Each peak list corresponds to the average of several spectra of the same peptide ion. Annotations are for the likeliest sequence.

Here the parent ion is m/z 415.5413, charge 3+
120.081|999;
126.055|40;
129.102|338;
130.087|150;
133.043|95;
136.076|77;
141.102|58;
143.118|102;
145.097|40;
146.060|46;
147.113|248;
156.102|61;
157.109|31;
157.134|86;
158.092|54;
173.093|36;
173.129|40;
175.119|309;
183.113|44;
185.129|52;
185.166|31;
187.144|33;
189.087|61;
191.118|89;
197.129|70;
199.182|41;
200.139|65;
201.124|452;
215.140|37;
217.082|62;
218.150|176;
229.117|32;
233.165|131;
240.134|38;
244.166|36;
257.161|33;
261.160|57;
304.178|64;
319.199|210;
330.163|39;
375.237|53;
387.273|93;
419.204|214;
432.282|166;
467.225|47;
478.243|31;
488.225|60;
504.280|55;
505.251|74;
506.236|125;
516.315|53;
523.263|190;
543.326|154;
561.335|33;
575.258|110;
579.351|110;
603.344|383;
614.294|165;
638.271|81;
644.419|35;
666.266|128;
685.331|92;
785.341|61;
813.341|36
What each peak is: 120.081 imm F, 201.124 y2-NH3, 129.102 y1-H2O, 147.113 y1, 419.204 b3, 319.199 y3, 218.150 y2, 432.282 y4, 130.087 y1-NH3, 233.165 internal-FL-CO, 666.266 b5, 506.236 b4, 579.351 y5, 133.043 imm C(cam), 638.271 a5, 197.129 internal-LT-H2O, 200.139 y2-H2O, 304.178 b2, 785.341 a6, 488.225 b4-H2O, 261.160 internal-FL, 145.097 internal-TA-CO, 215.140 internal-LT, 173.093 internal-TA, 813.341 b6, 187.144 internal-LT-CO, 561.335 y5-H2O, 478.243 a4
Possible peptides:
1) RFDSC[Carbamidomethyl]FLTAK 99%
Intensity explained: 59%; Protein: Uncharacterized oxidoreductase YhhX (yhhX, P46853); Organism: Escherichia coli; Stretches of unproven order: R1-F2

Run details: The specimen is from Escherichia coli. Peptides were fragmented with HCD.